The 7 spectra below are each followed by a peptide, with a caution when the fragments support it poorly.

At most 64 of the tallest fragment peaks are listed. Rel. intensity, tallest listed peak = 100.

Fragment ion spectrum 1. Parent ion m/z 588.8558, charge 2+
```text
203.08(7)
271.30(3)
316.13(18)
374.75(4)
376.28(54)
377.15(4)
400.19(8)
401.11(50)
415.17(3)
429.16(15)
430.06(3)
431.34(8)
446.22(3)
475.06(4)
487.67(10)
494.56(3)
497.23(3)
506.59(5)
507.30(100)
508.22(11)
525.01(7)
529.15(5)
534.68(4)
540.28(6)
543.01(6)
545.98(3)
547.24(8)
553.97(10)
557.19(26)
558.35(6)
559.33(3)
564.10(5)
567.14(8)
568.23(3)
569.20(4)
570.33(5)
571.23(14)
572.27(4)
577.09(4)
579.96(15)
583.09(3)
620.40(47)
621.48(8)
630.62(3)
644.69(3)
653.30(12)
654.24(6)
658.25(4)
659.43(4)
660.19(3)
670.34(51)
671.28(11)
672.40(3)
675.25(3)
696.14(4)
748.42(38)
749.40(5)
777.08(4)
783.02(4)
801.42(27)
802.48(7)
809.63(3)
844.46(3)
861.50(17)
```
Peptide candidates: {"MAILQIMK[TMT6plex]": "99%"}
Measured neutral mass: 1175.697 Da
Peaks accounted for:
- y1, 376.28
- y2, 507.30
- y3, 620.40
- y4, 748.42
- y5, 861.50
- y5++, 431.34
- y6++, 487.67
- b2, 203.08
- b3, 316.13
- b4, 429.16
- b5, 557.19
- b6, 670.34
- b7, 801.42
- y5-NH3, 844.46
- b5-NH3, 540.28
- b6-NH3, 653.30
- p-H2O++, 579.96
- y1 M+1, 377.15
- b4 M+1, 430.06
- y2 M+1, 508.22
- b5 M+1, 558.35
- y3 M+1, 621.48
- b6-NH3 M+1, 654.24
- b6 M+1, 671.28
- y4 M+1, 749.40
- b7 M+1, 802.48

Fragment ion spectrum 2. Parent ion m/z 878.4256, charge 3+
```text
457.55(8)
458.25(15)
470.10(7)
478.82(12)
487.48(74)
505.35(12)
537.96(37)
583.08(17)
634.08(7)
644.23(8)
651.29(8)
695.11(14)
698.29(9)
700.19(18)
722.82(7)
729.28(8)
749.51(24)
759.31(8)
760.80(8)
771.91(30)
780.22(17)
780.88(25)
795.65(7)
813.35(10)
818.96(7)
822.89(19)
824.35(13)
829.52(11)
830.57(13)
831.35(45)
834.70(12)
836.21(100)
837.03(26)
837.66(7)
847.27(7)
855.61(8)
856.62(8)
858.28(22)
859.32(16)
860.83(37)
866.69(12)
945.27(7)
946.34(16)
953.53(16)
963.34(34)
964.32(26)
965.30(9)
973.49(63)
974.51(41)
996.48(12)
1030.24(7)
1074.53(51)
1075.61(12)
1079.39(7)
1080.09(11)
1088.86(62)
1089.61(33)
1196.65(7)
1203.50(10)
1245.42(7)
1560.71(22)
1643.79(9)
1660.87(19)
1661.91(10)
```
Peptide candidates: {"QGGSQPSSFSPGQSQVTPQDQEK[TMT6plex]": "90%"}
Measured neutral mass: 2632.255 Da
Peaks accounted for:
- y2, 505.35
- y6, 973.49
- y6++, 487.48
- y7, 1074.53
- y7++, 537.96
- y9++, 651.29
- y10++, 695.11
- y11++, 759.31
- y13++, 836.21
- y16++, 996.48
- y18++, 1088.86
- b5, 458.25
- b8, 729.28
- b10, 963.34
- b13, 1245.42
- b16++, 780.22
- b17, 1660.87
- b17++, 831.35
- y18-H2O++, 1079.39
- b10-H2O, 945.27
- b10-NH3, 946.34
- b10 M+1, 964.32
- y6 M+1, 974.51
- y7 M+1, 1075.61
- b17 M+1, 1661.91

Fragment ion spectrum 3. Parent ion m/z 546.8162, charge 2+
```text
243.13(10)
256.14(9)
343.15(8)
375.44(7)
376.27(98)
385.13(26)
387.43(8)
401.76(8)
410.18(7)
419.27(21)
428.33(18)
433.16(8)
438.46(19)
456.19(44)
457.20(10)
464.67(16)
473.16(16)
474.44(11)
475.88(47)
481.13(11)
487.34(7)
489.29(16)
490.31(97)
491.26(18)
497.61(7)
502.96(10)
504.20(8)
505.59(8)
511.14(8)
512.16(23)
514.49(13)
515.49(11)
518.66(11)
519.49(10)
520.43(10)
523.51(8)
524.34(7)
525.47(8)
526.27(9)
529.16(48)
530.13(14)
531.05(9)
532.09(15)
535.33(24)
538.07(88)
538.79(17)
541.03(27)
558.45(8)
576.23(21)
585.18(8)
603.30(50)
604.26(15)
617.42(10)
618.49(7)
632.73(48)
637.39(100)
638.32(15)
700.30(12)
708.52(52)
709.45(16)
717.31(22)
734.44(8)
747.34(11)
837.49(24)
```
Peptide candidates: {"AAIEAFNK[TMT6plex]": "99%"}
Measured neutral mass: 1091.618 Da
Peaks accounted for:
- y1, 376.27
- y2, 490.31
- y3, 637.39
- y4, 708.52
- y5, 837.49
- y5++, 419.27
- y6++, 475.88
- b3, 256.14
- b4, 385.13
- b5, 456.19
- b6, 603.30
- b7, 717.31
- b7-NH3, 700.30
- p-H2O++, 538.07
- b5 M+1, 457.20
- y2 M+1, 491.26
- b6 M+1, 604.26
- y3 M+1, 638.32
- y4 M+1, 709.45

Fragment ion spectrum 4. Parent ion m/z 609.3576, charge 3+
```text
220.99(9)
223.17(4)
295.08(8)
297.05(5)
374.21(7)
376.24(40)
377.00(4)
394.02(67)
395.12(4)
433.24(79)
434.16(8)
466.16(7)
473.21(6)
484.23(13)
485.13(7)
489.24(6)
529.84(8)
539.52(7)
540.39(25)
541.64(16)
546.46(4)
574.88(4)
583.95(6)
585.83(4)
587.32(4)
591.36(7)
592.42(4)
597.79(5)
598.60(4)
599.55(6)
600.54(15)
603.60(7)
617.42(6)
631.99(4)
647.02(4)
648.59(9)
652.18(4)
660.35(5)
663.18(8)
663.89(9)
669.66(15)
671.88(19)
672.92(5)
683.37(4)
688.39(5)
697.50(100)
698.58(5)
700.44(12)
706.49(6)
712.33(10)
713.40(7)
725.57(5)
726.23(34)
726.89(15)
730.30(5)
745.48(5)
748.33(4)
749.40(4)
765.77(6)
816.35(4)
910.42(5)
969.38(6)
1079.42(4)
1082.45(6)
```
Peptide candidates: {"SPISVPGGSALISNLGK[TMT6plex]": "90%"}
Measured neutral mass: 1825.051 Da
Peaks accounted for:
- y1, 376.24
- y2, 433.24
- y3, 546.46
- y4, 660.35
- y12++, 671.88
- b5, 484.23
- b12++, 540.39
- b15++, 697.50
- b16++, 726.23
- y13-H2O++, 712.33
- y12-H2O++ or y12-NH3++, 663.18
- y2 M+1, 434.16

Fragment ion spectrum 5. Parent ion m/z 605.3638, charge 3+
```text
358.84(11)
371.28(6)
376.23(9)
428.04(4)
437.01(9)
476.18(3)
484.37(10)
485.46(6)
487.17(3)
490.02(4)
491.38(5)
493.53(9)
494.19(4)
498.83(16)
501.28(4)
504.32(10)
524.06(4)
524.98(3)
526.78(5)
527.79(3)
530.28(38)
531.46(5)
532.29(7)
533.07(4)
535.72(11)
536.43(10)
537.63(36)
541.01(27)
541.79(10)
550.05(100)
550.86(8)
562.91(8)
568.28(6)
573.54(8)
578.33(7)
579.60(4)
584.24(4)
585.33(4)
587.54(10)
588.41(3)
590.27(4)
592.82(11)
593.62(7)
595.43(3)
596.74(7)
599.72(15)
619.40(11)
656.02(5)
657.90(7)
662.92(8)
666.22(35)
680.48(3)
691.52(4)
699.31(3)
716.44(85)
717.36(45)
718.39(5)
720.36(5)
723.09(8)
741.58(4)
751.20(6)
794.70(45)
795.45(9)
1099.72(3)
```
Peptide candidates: {"LLSGLQEK[TMT6plex]PDQK[TMT6plex]": "99%"}
Measured neutral mass: 1813.070 Da
Peaks accounted for:
- y1, 376.23
- y2, 504.32
- y3, 619.40
- y4, 716.44
- y4++, 358.84
- y5++, 537.63
- y7++, 666.22
- y9++, 751.20
- y10++, 794.70
- y10+++, 530.28
- b4, 371.28
- b5, 484.37
- b7, 741.58
- b8++, 550.05
- b10++, 656.02
- b8-H2O++, 541.01
- p-H2O+++, 599.72
- y4 M+1, 717.36

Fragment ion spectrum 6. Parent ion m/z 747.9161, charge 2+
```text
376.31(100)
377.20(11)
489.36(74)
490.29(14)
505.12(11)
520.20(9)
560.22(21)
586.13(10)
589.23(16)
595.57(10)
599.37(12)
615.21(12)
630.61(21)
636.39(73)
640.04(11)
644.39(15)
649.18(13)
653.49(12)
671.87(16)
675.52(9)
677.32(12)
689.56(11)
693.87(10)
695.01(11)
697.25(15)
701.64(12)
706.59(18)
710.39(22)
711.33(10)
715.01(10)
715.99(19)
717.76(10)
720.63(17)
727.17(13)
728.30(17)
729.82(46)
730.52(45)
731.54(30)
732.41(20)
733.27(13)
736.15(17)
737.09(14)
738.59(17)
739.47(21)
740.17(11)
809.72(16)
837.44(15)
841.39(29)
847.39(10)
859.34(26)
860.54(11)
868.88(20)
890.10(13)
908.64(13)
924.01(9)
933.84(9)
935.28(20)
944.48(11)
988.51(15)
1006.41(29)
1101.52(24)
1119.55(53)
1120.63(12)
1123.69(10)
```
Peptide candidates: {"EDSLDSVLFLK[TMT6plex]": "55%"}
Measured neutral mass: 1493.818 Da
Peaks accounted for:
- y1, 376.31
- y2, 489.36
- y3, 636.39
- b5, 560.22
- b8, 859.34
- b9, 1006.41
- b10, 1119.55
- b7-H2O, 728.30
- b8-H2O, 841.39
- b9-H2O, 988.51
- b10-H2O, 1101.52
- y1 M+1, 377.20
- y2 M+1, 490.29
- b8 M+1, 860.54
- b10 M+1, 1120.63

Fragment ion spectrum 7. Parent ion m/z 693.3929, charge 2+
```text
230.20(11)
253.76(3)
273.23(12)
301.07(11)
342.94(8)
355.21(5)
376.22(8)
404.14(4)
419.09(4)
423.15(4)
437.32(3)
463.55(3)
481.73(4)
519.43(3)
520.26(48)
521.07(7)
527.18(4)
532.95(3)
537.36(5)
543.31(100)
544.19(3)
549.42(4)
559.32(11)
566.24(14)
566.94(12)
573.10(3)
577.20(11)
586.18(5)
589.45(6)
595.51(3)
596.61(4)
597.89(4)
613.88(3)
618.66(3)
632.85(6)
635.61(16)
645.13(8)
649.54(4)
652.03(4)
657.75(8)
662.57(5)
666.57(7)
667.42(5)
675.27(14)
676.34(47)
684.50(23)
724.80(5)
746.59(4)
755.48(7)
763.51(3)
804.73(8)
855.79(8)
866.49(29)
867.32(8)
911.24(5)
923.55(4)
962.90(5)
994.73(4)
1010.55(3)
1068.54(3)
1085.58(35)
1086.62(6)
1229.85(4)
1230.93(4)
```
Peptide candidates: {"[TMT6plex]-APPQQN[Deamidated]GSK[TMT6plex]": "99%"}
Measured neutral mass: 1384.771 Da
Peaks accounted for:
- y1, 376.22
- y3, 520.26
- y5, 763.51
- y8, 1085.58
- y8++, 543.31
- b1, 301.07
- b6, 866.49
- b7, 923.55
- b8, 1010.55
- y8-NH3, 1068.54
- a1, 273.23
- p-H2O++, 684.50
- y3 M+1, 521.07
- b6 M+1, 867.32
- y8 M+1, 1086.62

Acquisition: The sample originates from Homo sapiens. Live SH-SY5Y cells treated with probe (5 µM) ± competitor (25 µM) 30 min; lysis, CuAAC click to biotin-azide, MeOH/CHCl3 precipitation, reduction/alkylation, streptavidin enrichment, on-bead trypsin digestion, TMT labelling, fractionation; Orbitrap Fusion Lumos. The sample: strain: SH-SY5Y; material: cell lysate; extract: streptavidin enrichment of probe-labelled proteins. Peptides were produced with trypsin as the protease. MS2 spectra: CID, acquired on Orbitrap Fusion Lumos. Fragments were measured at unit resolution, so match them within 0.5 m/z.